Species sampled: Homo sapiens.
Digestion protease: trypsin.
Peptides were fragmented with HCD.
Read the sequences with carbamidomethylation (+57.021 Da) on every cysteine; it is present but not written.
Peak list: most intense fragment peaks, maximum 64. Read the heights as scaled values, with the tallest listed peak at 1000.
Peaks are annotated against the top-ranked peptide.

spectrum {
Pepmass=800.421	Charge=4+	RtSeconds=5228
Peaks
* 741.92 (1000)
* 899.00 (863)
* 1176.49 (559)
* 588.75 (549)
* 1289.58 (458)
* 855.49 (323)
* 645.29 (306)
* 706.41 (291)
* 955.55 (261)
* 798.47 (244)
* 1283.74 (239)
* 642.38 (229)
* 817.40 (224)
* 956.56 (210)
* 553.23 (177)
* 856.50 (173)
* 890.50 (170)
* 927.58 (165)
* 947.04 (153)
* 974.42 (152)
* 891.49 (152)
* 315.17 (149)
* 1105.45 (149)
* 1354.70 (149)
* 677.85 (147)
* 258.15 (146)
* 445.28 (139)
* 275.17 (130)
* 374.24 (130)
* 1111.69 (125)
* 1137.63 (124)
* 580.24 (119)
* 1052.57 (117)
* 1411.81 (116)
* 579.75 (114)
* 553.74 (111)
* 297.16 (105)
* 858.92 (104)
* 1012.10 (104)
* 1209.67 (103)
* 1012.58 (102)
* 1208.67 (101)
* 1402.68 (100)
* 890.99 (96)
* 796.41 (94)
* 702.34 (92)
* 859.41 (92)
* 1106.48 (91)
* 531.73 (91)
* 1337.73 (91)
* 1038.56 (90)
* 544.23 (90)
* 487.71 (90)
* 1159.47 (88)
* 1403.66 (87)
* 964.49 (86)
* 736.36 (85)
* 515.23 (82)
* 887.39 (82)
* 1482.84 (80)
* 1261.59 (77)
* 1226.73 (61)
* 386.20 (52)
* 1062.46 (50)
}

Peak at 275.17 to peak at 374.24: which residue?
The interval measures 99.07 and matches valine (V), residue mass 99.07.

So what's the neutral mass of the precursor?
3197.655 Da, from (m/z − 1.00728) × 4.

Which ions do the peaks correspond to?
y2-NH3	258.15
y2	275.17
int(LSN-H2O)	297.16
int(LSN)	315.17
y3	374.24
int(SNLA)	386.20
y4	445.28
b8²⁺	487.71
b9-H2O²⁺	544.23
b9²⁺	553.23
b10-H2O²⁺	579.75
b10-NH3²⁺	580.24
b10²⁺	588.75
y13²⁺	642.38
b11²⁺	645.29
y14²⁺	706.41
b13-H2O²⁺	736.36
y15²⁺	741.92
y16²⁺	798.47
y17²⁺	855.49
b15²⁺	858.92
b7	887.39
y18-NH3²⁺	890.50
y18²⁺	899.00
y9	927.58
y19-NH3²⁺	947.04
y19²⁺	955.55
b8	974.42
y20²⁺	1012.10
b9	1105.45
y11	1111.69
b10-NH3	1159.47
b10	1176.49
y12	1226.73
a11	1261.59
y13	1283.74
b11	1289.58
b12	1402.68
y14	1411.81
y15	1482.84

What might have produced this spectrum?
NPVCREMSMALLSNLAQGDALAARAIAVQK
P(correct): 0.99

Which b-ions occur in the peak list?
b7, b8, b9, b10, b11, b12 and b15.